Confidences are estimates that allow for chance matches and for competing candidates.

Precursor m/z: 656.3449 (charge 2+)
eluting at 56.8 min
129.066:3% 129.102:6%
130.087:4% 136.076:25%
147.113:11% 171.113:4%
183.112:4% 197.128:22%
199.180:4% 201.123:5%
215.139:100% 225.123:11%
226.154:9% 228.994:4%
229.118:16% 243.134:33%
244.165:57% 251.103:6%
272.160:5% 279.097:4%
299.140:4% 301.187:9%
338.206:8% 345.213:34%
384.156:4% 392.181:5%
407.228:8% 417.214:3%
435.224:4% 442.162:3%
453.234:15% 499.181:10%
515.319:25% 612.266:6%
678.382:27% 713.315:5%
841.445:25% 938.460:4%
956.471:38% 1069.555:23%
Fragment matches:
147.113 y1
244.165 y2
345.213 y3
515.319 y5
678.382 y6
841.445 y7
956.471 y8
1069.555 y9
243.134 b2
129.102 y1-H2O
130.087 y1-NH3
226.154 y2-H2O
938.460 y8-H2O
225.123 b2-H2O
338.206 b3-H2O
453.234 b4-H2O
215.139 a2
171.113 internal GI
201.123 internal LD-CO
229.118 internal LD
251.103 internal DY-CO
272.160 internal GIT
279.097 internal DY
384.156 internal YYG
392.181 internal LDY
435.224 internal YGIT
442.162 internal DYY
499.181 internal DYYG
136.076 imm Y
Top candidate: ELLDYYGITPK, 99%
Elemental formula: C62H94N12O19
Error: -0.4 ppm
Precursor neutral mass: 1310.675 Da

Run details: Sample conditions: organism: Metallosphaera javensis; material: whole cells; treatment: none (host monoculture). Cleavage enzyme: trypsin. Mass spectrometer Orbitrap Exploris 480, fragmentation HCD.